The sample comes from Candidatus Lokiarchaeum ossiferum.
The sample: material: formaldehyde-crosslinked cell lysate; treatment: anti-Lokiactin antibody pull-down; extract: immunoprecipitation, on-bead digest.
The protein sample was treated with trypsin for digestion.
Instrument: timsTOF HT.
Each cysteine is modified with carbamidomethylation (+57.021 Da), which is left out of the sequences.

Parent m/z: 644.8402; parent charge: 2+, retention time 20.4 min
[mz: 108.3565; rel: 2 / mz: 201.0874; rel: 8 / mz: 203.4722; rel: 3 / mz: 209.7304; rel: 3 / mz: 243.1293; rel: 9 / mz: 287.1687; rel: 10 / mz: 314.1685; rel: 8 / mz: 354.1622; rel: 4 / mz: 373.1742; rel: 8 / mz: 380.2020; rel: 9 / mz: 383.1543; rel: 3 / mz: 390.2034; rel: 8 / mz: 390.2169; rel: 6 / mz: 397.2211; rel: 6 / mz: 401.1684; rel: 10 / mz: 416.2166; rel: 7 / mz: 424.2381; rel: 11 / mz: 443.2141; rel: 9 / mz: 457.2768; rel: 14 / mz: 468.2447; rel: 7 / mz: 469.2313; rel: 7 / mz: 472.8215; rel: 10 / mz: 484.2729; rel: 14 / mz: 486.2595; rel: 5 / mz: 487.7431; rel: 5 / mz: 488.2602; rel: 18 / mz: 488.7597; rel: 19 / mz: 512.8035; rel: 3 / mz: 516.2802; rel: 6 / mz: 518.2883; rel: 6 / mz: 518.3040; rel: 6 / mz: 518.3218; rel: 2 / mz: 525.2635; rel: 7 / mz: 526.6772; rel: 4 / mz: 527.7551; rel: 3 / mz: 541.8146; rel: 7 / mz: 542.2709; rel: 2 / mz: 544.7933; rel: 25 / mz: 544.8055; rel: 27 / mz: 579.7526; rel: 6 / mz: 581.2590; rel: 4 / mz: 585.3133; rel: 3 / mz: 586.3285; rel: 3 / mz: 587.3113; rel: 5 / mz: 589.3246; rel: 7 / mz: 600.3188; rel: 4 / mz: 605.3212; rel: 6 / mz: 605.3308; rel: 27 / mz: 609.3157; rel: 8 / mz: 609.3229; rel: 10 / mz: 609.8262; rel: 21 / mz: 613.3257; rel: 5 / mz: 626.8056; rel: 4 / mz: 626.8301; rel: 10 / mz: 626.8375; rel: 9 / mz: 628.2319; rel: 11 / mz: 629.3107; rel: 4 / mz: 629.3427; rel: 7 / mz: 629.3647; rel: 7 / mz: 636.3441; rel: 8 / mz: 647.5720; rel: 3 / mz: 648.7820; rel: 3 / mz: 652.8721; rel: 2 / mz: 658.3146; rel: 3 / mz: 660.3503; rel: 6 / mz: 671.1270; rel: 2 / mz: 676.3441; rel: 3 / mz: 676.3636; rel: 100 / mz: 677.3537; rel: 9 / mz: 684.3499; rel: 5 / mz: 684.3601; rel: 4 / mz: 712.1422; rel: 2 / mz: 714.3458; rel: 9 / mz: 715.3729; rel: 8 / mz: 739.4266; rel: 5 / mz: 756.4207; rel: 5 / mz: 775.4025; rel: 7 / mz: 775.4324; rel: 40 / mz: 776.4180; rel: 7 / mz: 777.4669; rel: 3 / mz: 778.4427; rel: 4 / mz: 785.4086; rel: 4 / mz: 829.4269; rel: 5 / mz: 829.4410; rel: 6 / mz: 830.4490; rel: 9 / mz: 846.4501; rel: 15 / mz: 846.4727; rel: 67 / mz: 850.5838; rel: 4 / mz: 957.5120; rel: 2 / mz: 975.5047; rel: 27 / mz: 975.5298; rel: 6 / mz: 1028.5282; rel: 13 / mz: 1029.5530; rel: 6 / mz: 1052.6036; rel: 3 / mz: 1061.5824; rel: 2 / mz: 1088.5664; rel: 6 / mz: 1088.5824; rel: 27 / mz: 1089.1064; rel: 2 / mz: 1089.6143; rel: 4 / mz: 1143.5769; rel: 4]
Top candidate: AELEAVASKQDK
Match probability: 0.99
Chemical formula: C54H93N15O21
Mass error: -0.9 ppm
Explained intensity: 45%
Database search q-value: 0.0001
From protein: Uncharacterized protein (NEF87_004662, A0ABY6HXX8)
Taxon: Candidatus Lokiarchaeum
Measured neutral mass: 1287.666 Da
Stretches of unproven order: Q10-K12
Marked peaks: 676.3636 [y6], 846.4727 [y8], 775.4324 [y7], 544.8055 [y10²⁺], 975.5047 [y9], 1088.5824 [y10], 488.7597 [y9²⁺ M+1], 488.2602 [y9²⁺], 609.3229 [y11²⁺], 443.2141 [b4], 390.2034 [y3], 201.0874 [b2], 373.1742 [y3-NH3], 314.1685 [b3], 605.3212 [y5], 829.4410 [y8-NH3], 518.2883 [y4], 613.3257 [b6], 587.3113 [y5-H2O], 600.3188 [y11-H2O²⁺], 684.3601 [b7], 957.5120 [y9-H2O]